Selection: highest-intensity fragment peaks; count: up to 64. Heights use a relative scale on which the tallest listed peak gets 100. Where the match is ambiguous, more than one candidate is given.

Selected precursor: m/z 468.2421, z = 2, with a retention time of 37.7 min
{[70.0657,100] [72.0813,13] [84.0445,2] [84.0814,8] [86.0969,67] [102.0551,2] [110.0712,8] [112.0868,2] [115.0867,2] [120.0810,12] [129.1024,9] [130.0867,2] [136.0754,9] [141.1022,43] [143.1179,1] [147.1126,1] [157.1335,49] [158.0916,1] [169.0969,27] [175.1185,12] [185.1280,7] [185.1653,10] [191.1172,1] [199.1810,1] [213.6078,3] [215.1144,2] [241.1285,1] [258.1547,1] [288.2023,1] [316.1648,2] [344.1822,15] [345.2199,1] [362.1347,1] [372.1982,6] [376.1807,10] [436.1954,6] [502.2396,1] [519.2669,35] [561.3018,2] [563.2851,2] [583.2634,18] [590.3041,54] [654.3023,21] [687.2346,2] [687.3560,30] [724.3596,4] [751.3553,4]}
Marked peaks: 175.1185 is y1 | 436.1954 is y3 | 583.2634 is y4 | 654.3023 is y5 | 751.3553 is y6 | 376.1807 is y6^2 | 185.1280 is b2 | 158.0916 is y1-NH3 | 258.1547 is y2-CH4SO | 372.1982 is y3-CH4SO | 519.2669 is y4-CH4SO | 590.3041 is y5-CH4SO | 687.3560 is y6-CH4SO | 344.1822 is y6-CH4SO^2 | 157.1335 is a2 | 141.1022 is int PA-CO | 169.0969 is int PA | 316.1648 is int PAF | 70.0657 is imm P | 86.0969 is imm L/I | 112.0868 is imm R-NH3 | 120.0810 is imm F
Assignment: ALPAFNM(+15.99)R (98%)
Modifications: oxidation on M7
Molecular formula: C41H66N12O11S
Calculated mass: 934.4695 Da
Precursor mass error: +0.2 ppm
Explained intensity: 85%
Bonds covered: 5 of 7
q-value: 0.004
Neutral mass: 934.470 Da
Order not shown by the fragments: A1-L2, N6-M7

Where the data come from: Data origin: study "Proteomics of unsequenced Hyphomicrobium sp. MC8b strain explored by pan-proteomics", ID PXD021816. The sample material stems from Hyphomicrobium sp. MC8b. Sample details: strain: MC8b; material: cells; medium: mineral minimal medium; time: exponential phase; genome: PRJEB40967. Digested with trypsin. Data were collected on Q Exactive HF.